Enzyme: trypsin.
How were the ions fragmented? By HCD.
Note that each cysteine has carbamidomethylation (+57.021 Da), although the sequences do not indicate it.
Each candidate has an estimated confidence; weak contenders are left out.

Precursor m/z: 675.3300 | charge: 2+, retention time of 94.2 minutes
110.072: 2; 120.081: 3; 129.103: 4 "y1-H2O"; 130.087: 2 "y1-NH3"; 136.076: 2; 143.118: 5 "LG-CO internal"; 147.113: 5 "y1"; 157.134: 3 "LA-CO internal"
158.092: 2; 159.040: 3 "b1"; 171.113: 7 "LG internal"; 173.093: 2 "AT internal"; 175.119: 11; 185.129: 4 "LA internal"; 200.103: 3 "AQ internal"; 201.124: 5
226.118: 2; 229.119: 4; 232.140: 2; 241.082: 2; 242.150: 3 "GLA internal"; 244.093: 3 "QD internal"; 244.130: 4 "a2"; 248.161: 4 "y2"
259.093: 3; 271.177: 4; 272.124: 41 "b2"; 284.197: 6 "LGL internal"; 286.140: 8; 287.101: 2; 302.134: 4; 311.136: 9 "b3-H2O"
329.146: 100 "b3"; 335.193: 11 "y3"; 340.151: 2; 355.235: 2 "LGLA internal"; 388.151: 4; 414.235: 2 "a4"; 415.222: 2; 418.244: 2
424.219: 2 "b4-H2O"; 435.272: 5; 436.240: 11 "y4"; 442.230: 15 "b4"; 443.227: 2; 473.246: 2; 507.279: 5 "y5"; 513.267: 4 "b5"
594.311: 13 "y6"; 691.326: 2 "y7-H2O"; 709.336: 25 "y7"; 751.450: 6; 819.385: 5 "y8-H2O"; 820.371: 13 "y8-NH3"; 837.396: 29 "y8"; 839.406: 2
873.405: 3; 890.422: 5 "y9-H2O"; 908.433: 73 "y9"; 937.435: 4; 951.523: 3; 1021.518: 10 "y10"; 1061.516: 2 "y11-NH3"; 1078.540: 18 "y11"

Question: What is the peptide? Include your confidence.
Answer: (carb)-DLGLAQDSATSTK
How sure: very strong, 99%

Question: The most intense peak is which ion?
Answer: m/z 329.146 is due to b3, that is, the first 3 residues (DLG), charge 1+.